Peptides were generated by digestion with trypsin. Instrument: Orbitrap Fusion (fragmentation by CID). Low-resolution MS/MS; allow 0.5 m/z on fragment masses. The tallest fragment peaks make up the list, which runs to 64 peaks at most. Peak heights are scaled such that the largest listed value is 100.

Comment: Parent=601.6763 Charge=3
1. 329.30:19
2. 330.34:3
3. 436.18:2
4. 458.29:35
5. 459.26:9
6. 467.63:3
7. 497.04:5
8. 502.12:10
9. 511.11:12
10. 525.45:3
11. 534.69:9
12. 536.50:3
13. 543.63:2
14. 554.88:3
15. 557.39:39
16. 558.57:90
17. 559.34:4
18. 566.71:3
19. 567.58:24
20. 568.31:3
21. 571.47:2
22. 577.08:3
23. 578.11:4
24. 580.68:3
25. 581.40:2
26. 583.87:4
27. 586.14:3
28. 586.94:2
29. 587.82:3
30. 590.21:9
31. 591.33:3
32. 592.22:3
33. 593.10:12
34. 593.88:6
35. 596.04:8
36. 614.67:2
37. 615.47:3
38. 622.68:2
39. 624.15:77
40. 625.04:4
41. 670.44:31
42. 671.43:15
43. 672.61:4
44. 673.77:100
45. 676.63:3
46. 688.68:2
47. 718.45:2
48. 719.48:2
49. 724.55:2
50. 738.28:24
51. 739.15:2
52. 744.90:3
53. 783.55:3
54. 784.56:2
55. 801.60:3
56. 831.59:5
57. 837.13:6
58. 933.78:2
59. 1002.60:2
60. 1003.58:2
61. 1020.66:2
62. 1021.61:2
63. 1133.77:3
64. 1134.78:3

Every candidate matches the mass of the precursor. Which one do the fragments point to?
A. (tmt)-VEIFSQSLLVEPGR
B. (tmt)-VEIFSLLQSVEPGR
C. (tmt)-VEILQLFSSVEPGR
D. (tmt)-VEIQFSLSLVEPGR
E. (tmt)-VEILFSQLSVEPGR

(tmt)-VEIFSQSLLVEPGR (A).

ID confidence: very high, 99%
Assignments: b1 or y3 = 329.30, y4 or b2 = 458.29, b7-H2O(2+) = 502.12, b7(2+) = 511.11, y10-H2O(2+) or y10-NH3(2+) = 534.69, y5 = 557.39, b8-H2O(2+) = 558.57, b8(2+) = 567.58, b3 = 571.47, b9(2+) = 624.15, y6 = 670.44, y6 M+1 = 671.43, y12(2+) or b10(2+) = 673.77, b4 = 718.45, y13(2+) or b11(2+) = 738.28, y7 = 783.55, y7 M+1 = 784.56, b7-H2O = 1002.60, b7 = 1020.66, b7 M+1 = 1021.61, b8 = 1133.77, b8 M+1 = 1134.78